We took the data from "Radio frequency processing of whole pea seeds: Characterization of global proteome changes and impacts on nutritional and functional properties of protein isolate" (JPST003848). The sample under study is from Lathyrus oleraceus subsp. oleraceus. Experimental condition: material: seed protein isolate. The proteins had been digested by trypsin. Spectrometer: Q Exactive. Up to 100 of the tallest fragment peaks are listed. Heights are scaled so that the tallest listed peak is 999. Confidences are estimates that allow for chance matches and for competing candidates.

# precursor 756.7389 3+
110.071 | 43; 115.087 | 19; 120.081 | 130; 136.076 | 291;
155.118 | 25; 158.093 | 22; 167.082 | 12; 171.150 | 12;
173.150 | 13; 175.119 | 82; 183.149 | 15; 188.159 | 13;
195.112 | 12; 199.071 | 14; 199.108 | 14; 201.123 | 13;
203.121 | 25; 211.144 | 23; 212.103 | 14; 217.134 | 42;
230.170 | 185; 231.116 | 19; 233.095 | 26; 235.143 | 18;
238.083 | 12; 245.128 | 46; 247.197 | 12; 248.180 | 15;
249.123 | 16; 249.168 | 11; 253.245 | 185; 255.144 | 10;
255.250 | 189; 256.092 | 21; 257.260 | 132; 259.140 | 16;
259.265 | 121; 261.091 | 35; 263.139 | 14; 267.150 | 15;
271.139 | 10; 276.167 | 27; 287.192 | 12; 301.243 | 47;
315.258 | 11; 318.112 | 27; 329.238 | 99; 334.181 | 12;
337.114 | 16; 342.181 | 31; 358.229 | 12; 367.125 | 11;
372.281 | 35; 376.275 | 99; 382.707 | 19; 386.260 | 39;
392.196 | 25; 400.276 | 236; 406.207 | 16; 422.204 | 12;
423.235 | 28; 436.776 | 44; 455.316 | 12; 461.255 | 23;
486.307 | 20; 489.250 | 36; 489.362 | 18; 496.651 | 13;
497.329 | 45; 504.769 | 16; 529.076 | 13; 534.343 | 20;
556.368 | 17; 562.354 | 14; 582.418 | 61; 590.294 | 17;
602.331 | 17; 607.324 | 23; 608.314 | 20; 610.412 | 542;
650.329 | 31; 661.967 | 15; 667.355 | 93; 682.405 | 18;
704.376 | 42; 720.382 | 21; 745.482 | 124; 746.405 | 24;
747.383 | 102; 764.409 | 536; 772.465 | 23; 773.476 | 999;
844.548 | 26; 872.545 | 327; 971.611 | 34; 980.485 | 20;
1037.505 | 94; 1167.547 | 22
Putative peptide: (+229.16)-VAPIYVVMEGSEPPFFTR
Match confidence: confident, 99%
Lower-ranked matches: -
Modifications: a TMT 6/10/11-plex tag on the N-terminus
Chemical formula: C104[13C]4H163N22[15N]O28S
Theoretical neutral mass: 2267.1863 Da
Share of listed intensity explained: 75%
Protein: Villin-4 (KIW84_014048, A0A9D5GYM0)
Neutral mass: 2267.195 Da
Order not shown by the fragments: M8-E9, S11-E12, P14-F15
Peak identities:
b5	773.476
b4	610.412
y6	764.409
b6	872.545
imm(Y)	136.076
b2	400.276
whole tag	230.170
imm(F)	120.081
a5	745.482
y6-NH3	747.383
b1	329.238
y9	1037.505
y5	667.355
y1	175.119
a4	582.418
a1	301.243
int. PF	245.128
b3	497.329
int. PF-CO	217.134
int. PPFF	489.250
a2	372.281
int. ME	261.091
b7	971.611
y5-NH3	650.329
int. PPF	342.181
y3	423.235
int. MEG	318.112
y2	276.167
int. ME-CO	233.095
a6	844.548
int. PFF	392.196
int. VM-CO	203.121
y6-H2O	746.405
int. PI	211.144
y1-NH3	158.093
y8	980.485
y6^2	382.707
int. VM	231.116
int. YV-CO	235.143
int. PPFFT	590.294
y2-NH3	259.140
int. FT	249.123
y3-NH3	406.207
int. PI-CO	183.149
int. YV	263.139
int. PP	195.112
y5^2	334.181